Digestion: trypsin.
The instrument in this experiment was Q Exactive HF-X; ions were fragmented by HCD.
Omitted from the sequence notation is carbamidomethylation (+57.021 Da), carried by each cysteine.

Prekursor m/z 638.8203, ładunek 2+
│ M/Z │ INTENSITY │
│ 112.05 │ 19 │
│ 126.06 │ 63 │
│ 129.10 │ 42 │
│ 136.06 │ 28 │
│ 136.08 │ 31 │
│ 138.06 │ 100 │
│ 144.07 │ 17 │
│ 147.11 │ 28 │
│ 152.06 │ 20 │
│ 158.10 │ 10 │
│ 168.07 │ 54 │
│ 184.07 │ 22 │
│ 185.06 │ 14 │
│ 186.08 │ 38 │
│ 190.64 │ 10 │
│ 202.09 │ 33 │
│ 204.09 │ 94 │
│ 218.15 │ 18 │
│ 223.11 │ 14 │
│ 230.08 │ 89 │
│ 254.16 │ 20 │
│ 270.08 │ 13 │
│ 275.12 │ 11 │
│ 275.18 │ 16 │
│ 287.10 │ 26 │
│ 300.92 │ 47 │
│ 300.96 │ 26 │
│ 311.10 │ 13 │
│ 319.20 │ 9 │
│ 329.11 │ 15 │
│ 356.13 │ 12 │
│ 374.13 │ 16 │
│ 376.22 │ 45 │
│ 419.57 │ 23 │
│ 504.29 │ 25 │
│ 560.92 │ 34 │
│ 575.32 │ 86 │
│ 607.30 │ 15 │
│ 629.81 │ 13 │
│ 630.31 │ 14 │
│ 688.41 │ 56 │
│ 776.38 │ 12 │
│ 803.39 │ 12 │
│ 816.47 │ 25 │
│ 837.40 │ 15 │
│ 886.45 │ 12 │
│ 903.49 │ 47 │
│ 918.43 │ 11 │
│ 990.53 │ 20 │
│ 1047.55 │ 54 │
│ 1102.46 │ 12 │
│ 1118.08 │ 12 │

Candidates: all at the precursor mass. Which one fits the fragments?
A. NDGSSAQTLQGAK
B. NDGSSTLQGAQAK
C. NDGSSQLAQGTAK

Answer: C
b and y ion matches: 10 for A, 9 for B and 14 for C.

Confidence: 0.99
Explained peaks:
147.11: y(1)
218.15: y(2)
319.20: y(3)
376.22: y(4)
504.29: y(5)
575.32: y(6)
688.41: y(7)
816.47: y(8)
903.49: y(9)
990.53: y(10)
1047.55: y(11)
230.08: b(2)
287.10: b(3)
374.13: b(4)
129.10: y(1)-H2O
270.08: b(3)-NH3
356.13: b(4)-H2O
202.09: a(2)
629.81: p-H2O++
630.31: p-NH3++